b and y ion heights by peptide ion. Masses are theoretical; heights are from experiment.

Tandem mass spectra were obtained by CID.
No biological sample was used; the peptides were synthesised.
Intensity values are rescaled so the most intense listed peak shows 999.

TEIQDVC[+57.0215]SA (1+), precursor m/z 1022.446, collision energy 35
337.118(21) y3,
344.182(50) b3,
436.186(5) y4,
472.240(92) b4,
551.213(71) y5,
587.267(234) b5,
679.272(242) y6,
686.336(999) b6,
792.356(214) y7,
846.366(612) b7,
933.398(393) b8

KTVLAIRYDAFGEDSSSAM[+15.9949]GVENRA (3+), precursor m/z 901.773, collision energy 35
323.169(11) y6++,
329.218(25) b3,
360.199(222) y3,
432.206(19) y8++,
442.302(91) b4,
473.298(23) b8++,
489.242(474) y4,
513.340(51) b5,
519.238(39) y10++,
530.811(166) b9++,
566.330(37) b10++,
588.310(79) y5,
620.267(59) y12++,
626.424(76) b6,
639.864(54) b11++,
645.331(509) y6,
668.375(74) b12++,
684.788(153) y13++,
713.299(97) y14++,
732.896(241) b13++,
782.525(136) b7,
786.833(124) y15++,
790.409(609) b14++,
792.367(516) y7,
822.352(141) y16++,
833.925(259) b15++,
863.404(456) y8,
877.441(168) b16++,
920.957(191) b17++,
945.588(50) b8,
950.436(386) y9,
956.476(316) b18++,
961.397(35) y18++,
1029.994(162) b19++,
1037.468(199) y10,
1039.448(186) y19++,
1058.504(69) b20++,
1060.615(169) b9,
1095.990(216) y20++,
1108.039(300) b21++,
1124.500(289) y11,
1131.508(468) y21++,
1131.652(468) b10,
1172.560(258) b22++,
1188.050(135) y22++,
1229.581(172) b23++,
1237.584(422) y23++,
1239.527(155) y12,
1278.720(179) b11,
1288.108(999) y24++,
1307.632(27) b24++,
1335.742(22) b12,
1368.570(26) y13,
1425.591(73) y14,
1464.785(41) b13,
1572.659(39) y15,
1579.812(25) b14,
1643.697(51) y16,
1666.844(15) b15,
1840.908(3) b17,
1921.787(8) y18

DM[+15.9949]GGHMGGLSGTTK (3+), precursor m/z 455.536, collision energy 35
147.113(9) y1,
175.108(8) y3++,
247.134(28) y5++,
248.160(8) y2,
257.589(10) b5++,
263.070(40) b2,
303.676(17) y6++,
320.091(12) b3,
323.110(33) b6++,
332.187(11) y7++,
349.208(14) y3,
351.620(15) b7++,
360.698(8) y8++,
377.113(28) b4,
380.131(28) b8++,
406.230(86) y4,
426.218(94) y9++,
436.673(26) b9++,
480.189(21) b10++,
493.262(150) y5,
494.748(68) y10++,
508.700(6) b11++,
514.171(64) b5,
523.258(60) y11++,
551.769(999) y12++,
559.224(20) b12++,
606.346(113) y6,
625.287(475) y13++,
645.212(3) b6,
663.367(31) y7,
702.233(8) b7,
720.389(64) y8,
759.255(5) b8,
851.429(16) y9,
872.339(6) b9,
959.371(1) b10,
1016.392(1) b11,
1117.440(1) b12

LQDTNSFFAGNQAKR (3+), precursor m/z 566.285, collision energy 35
175.119(1) y1,
242.150(51) b2,
303.214(1) y2,
308.680(1) y5++,
337.191(2) y6++,
357.177(10) b3,
372.709(5) y7++,
374.251(1) y3,
446.243(10) y8++,
458.225(3) b4,
502.310(2) y4,
519.778(8) y9++,
572.267(1) b5,
616.353(2) y5,
620.315(24) y11++,
659.299(2) b6,
670.839(50) y12++,
673.374(7) y6,
728.352(999) y13++,
744.411(6) y7,
761.868(2) b14++,
792.382(102) y14++,
806.368(2) b7,
891.480(5) y8,
953.436(1) b8,
1024.473(1) b9,
1038.548(1) y9,
1081.495(1) b10,
1125.580(1) y10,
1239.623(1) y11,
1323.596(1) b12,
1394.634(1) b13,
1455.698(1) y13

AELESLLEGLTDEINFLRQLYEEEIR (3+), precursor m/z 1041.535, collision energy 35
288.203(1) y2,
314.171(17) b3,
338.169(2) y5++,
417.246(12) y3,
443.214(48) b4,
476.243(5) y7++,
530.246(17) b5,
540.272(6) y8++,
546.288(23) y4,
618.323(46) y9++,
643.330(99) b6,
674.865(41) y10++,
675.331(41) y5,
748.399(57) y11++,
756.414(108) b7,
805.420(148) y12++,
838.394(86) y6,
861.962(8) y13++,
885.456(140) b8,
926.484(159) y14++,
942.478(69) b9,
951.478(38) y7,
983.997(88) y15++,
1022.534(47) b18++,
1034.521(174) y16++,
1055.562(22) b10,
1079.537(23) y8,
1086.563(19) b19++,
1091.063(216) y17++,
1143.105(11) b20++,
1156.610(36) b11,
1184.095(872) y19++,
1240.637(999) y20++,
1271.637(10) b12,
1297.179(189) y21++,
1348.722(3) y10,
1400.679(10) b13,
1418.200(3) b24++,
1474.742(12) b25++,
1495.790(5) y11,
1513.763(14) b14,
1609.833(2) y12,
1627.806(8) b15,
1774.875(2) b16,
1851.960(2) y14,
1887.959(5) b17

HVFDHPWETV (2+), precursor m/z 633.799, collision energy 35
219.134(48) y2,
237.135(227) b2,
318.648(9) b5++,
348.177(19) y3,
367.174(19) b6++,
384.203(22) b3,
442.201(1) y7++,
460.214(163) b7++,
499.230(169) b4,
515.735(64) y8++,
524.735(999) b8++,
534.256(34) y4,
565.269(20) y9++,
575.259(719) b9++,
636.289(63) b5,
733.342(36) b6,
768.367(44) y6,
883.394(31) y7,
919.421(149) b7,
1030.463(388) y8,
1048.464(124) b8,
1129.531(72) y9,
1149.511(7) b9

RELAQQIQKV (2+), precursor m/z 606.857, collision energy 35
246.181(180) y2,
286.151(37) b2,
299.669(43) b5++,
308.195(21) y5++,
363.698(71) b6++,
372.224(4) y6++,
374.240(58) y3,
399.235(72) b3,
420.240(75) b7++,
464.285(5) y8++,
470.272(195) b4,
484.270(22) b8++,
487.324(74) y4,
528.806(1) y9++,
548.317(72) b9++,
598.331(646) b5,
615.382(27) y5,
726.389(483) b6,
743.441(19) y6,
814.478(25) y7,
839.473(767) b7,
927.562(21) y8,
967.532(999) b8,
1056.605(14) y9,
1095.627(19) b9

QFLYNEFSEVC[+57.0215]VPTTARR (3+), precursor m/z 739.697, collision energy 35
252.156(4) y4++,
276.134(44) b2,
331.220(6) y2,
351.206(182) y6++,
389.218(63) b3,
400.741(36) y7++,
402.257(12) y3,
480.756(116) y8++,
503.305(19) y4,
530.290(304) y9++,
552.282(24) b4,
594.811(108) y10++,
604.353(68) y5,
638.327(389) y11++,
666.325(69) b5,
701.405(131) y6,
711.862(999) y12++,
776.383(724) y13++,
795.367(14) b6,
800.474(17) y7,
960.504(24) y8,
1021.986(27) b17++,
1045.012(64) y17++,
1158.510(5) b9,
1257.579(5) b10,
1275.647(6) y11

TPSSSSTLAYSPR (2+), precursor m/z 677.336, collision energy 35
199.108(61) b2,
272.172(188) y2,
286.140(45) b3,
359.204(770) y3,
373.172(65) b4,
404.222(3) y7++,
460.204(76) b5,
491.254(23) y9++,
522.267(784) y4,
547.236(60) b6,
578.286(59) y11++,
593.304(999) y5,
626.812(781) y12++,
648.284(62) b7,
706.388(463) y6,
761.368(147) b8,
807.436(492) y7,
832.405(129) b9,
894.468(611) y8,
981.500(514) y9,
995.468(261) b10,
1068.532(362) y10,
1082.500(71) b11,
1155.564(449) y11,
1179.553(11) b12,
1252.617(12) y12

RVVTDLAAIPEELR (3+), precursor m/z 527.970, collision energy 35
175.119(46) y1,
178.126(1) b3++,
209.126(2) y3++,
256.177(4) b2,
286.164(9) b5++,
288.203(13) y2,
322.174(356) y5++,
342.706(13) b6++,
355.245(7) b3,
378.224(127) b7++,
378.716(127) y6++,
413.743(263) b8++,
414.235(158) y7++,
417.246(15) y3,
449.753(21) y8++,
456.293(62) b4,
470.285(835) b9++,
506.295(36) y9++,
518.811(80) b10++,
546.288(19) y4,
571.320(15) b5,
583.332(7) b11++,
614.333(5) y11++,
643.341(999) y5,
647.854(7) b12++,
684.404(34) b6,
704.396(15) b13++,
713.401(6) y13++,
755.441(47) b7,
756.425(73) y6,
826.478(421) b8,
827.462(198) y7,
898.499(15) y8,
939.562(105) b9,
1011.583(1) y9

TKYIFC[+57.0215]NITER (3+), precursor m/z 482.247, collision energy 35
175.119(27) y1,
197.110(2) b3++,
203.108(20) y3++,
230.150(138) b2,
259.650(33) y4++,
304.162(105) y2,
316.672(27) y5++,
327.186(56) b5++,
393.213(160) b3,
396.687(272) y6++,
405.209(999) y3,
407.202(257) b6++,
464.223(161) b7++,
470.221(805) y7++,
506.297(800) b4,
518.293(149) y4,
520.765(651) b8++,
526.763(33) y8++,
571.289(39) b9++,
608.295(358) y9++,
632.336(238) y5,
635.810(10) b10++,
653.366(123) b5,
672.342(22) y10++,
792.367(49) y6,
813.396(35) b6,
927.439(87) b7,
939.435(18) y7,
1040.523(10) b8

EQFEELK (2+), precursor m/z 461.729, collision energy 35
147.113(166) y1,
258.108(90) b2,
260.197(396) y2,
333.179(55) y5++,
389.239(930) y3,
397.208(9) y6++,
405.177(6) b3,
518.282(705) y4,
534.219(2) b4,
663.262(45) b5,
665.350(999) y5,
776.346(36) b6,
793.409(3) y6

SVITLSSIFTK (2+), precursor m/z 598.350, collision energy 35
187.108(137) b2,
248.160(96) y2,
298.176(1) y5++,
300.192(153) b3,
395.229(324) y3,
398.234(3) y7++,
401.239(153) b4,
448.758(2) y8++,
505.300(578) y9++,
508.313(160) y4,
514.324(265) b5,
554.834(13) y10++,
595.345(1) y5,
682.377(999) y6,
688.388(43) b7,
795.461(355) y7,
801.472(70) b8,
896.509(779) y8,
948.540(83) b9,
1009.593(765) y9,
1049.588(76) b10

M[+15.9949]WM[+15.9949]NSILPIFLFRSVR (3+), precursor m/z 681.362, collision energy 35
259.164(10) y4++,
274.187(12) y2,
334.122(108) b2,
361.219(18) y3,
389.240(22) y6++,
481.157(100) b3,
517.320(45) y4,
519.316(34) y8++,
567.843(305) y9++,
595.200(97) b4,
624.385(724) y10++,
664.389(191) y5,
680.927(7) y11++,
682.232(1) b5,
724.443(382) y12++,
777.473(54) y6,
781.464(521) y13++,
795.316(72) b6,
841.433(29) b13++,
854.982(999) y14++,
884.949(43) b14++,
908.400(76) b7,
924.541(28) y7,
934.484(44) b15++,
948.022(193) y15++,
1005.453(10) b8,
1037.625(47) y8,
1118.537(41) b9,
1134.678(20) y9,
1247.762(10) y10,
1360.846(1) y11